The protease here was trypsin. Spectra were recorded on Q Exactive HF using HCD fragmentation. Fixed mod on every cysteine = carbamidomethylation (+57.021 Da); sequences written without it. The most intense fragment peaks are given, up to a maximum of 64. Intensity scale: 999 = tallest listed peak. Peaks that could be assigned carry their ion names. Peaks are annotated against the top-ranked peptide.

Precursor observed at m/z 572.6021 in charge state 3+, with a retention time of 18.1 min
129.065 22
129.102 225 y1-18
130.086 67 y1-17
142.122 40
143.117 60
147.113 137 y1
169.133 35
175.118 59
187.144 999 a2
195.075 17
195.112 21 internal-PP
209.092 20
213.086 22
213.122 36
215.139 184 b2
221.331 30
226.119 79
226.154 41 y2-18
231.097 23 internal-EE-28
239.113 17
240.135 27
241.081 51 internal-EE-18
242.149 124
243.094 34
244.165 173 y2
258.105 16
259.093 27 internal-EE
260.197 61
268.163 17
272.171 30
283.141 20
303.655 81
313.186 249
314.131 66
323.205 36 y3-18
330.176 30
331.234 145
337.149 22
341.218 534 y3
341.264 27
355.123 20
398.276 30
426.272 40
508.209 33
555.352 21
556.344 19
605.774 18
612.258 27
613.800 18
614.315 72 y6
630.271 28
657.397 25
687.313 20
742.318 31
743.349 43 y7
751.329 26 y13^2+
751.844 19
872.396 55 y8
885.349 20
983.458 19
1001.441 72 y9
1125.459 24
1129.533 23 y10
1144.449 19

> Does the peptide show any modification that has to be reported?
The answer is no.

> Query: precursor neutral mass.
1714.784 Da, obtained as 3 × (m/z − 1.00728).

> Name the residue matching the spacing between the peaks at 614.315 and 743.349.
The gap amounts to 129.034; the matching residue is glutamate (E) at residue mass 129.043.

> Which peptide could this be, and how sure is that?
TLEENKEEEGSEPPK, probability 99%

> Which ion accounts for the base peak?
That's a2 at m/z 187.144, in other words the first 2 residues (TL), charge 1+, minus CO.

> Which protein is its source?
Peptidyl-prolyl cis-trans isomerase E (PPIE, Q9UNP9, Homo sapiens), residues 109 to 123.